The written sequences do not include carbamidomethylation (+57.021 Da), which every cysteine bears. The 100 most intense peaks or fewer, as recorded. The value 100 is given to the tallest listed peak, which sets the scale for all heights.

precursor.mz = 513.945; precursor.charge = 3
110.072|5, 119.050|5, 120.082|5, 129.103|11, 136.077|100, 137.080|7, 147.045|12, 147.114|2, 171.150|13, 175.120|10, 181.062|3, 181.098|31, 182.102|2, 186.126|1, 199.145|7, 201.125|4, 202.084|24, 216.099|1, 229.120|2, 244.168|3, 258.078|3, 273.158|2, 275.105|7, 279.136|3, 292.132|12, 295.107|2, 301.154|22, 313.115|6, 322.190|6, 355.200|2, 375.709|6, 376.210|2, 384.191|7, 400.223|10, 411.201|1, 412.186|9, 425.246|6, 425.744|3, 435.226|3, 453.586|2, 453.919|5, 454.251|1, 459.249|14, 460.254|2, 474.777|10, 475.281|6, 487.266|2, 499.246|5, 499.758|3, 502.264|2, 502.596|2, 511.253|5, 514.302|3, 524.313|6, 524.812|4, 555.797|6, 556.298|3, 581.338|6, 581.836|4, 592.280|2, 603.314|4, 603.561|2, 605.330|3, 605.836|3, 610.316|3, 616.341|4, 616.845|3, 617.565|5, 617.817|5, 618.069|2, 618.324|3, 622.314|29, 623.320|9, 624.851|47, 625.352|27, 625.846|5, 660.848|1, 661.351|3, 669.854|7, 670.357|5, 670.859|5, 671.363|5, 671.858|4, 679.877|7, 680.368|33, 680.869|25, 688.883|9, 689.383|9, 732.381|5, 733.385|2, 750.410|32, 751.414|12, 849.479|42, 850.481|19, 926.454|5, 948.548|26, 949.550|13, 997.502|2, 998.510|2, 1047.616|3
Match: YQSNVVVKYHFR
Posterior probability: 99%
Alternative assignments: none close
Modified residues: none
Elemental formula: C72H106N20O18
Calculated monoisotopic mass: 1538.7994 Da
From protein: Noelin-2 (OLFM2, O95897)
Residues: 283-294
Protein's organism: Homo sapiens
Precursor neutral mass: 1538.813 Da
Peak identities: y1 (175.120); y2 (322.190); y3 (459.249); y4 (622.314); y5 (750.410); y5^2 (375.709); y6 (849.479); y6^2 (425.246); y7 (948.548); y7^2 (474.777); y8 (1047.616); y8^2 (524.313); y9^2 (581.338); y10^2 (624.851); y11^2 (688.883); b2 (292.132); b5 (592.280); y10-NH3^2 (616.341); y11-H2O^2 (679.877); y11-NH3^2 (680.368); b2-NH3 (275.105); internal VV-CO (171.150); internal VV (199.145); internal SN (202.084); internal QS (216.099); internal SNV (301.154); internal SNVV (400.223); immonium H (110.072); immonium F (120.082); immonium Y (136.077); immonium Y M+1 (137.080); y5^2 M+1 (376.210); y6^2 M+1 (425.744); y3 M+1 (460.254); y7^2 M+1 (475.281); y8^2 M+1 (524.812); y9^2 M+1 (581.836); y10-NH3^2 M+1 (616.845); y4 M+1 (623.320); y10^2 M+1 (625.352); y11-NH3^2 M+1 (680.869); y11^2 M+1 (689.383); y5 M+1 (751.414); y6 M+1 (850.481); y7 M+1 (949.550)

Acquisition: The sample material stems from Homo sapiens. The digest was prepared with trypsin. Frag. method: HCD.